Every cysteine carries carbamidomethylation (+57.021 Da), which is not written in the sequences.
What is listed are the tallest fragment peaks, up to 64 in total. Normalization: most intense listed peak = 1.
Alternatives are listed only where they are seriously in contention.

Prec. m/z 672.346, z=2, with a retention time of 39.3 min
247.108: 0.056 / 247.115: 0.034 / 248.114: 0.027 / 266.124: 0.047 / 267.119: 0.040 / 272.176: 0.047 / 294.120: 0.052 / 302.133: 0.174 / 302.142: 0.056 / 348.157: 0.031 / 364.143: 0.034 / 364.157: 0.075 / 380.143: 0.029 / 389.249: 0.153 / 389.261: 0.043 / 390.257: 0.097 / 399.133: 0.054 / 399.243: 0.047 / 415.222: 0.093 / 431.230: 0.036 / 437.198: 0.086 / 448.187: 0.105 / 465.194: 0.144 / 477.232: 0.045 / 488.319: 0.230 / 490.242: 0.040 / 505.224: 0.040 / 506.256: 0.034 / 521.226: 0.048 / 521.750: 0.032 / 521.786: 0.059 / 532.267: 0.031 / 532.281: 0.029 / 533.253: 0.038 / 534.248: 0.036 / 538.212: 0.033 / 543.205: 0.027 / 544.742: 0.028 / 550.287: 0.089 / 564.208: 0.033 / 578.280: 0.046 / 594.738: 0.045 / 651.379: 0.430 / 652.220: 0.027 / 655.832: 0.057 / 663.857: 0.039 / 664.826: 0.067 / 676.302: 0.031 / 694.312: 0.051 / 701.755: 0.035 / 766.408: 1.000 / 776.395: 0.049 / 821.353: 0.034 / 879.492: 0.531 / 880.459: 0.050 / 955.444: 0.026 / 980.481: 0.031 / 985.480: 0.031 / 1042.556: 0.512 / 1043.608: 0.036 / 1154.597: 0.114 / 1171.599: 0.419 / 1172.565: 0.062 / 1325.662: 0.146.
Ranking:
1. TAEYLDYVLTR (0.99)
Elemental formula: C61H94N14O20; Cleavages seen: 7 of 10; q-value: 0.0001; Source protein: Protein translocase subunit SecY (secY, A0A0H3C710); Neutral mass: 1342.677 Da
Ion assignments:
y_3	389.249
y_4	488.319
y_5	651.379
y_6	766.408
y_7	879.492
y_8	1042.556
y_8^2	521.786
y_9	1171.599
b_3	302.133
b_4	465.194
b_5	578.280
b_8	955.444
a_5	550.287
int. AEYL	477.232
int. EYLD	521.226

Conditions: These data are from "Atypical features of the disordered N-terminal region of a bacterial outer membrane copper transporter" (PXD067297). Organism: Caulobacter vibrioides NA1000. Enzyme: trypsin. Analysis was carried out on timsTOF Pro.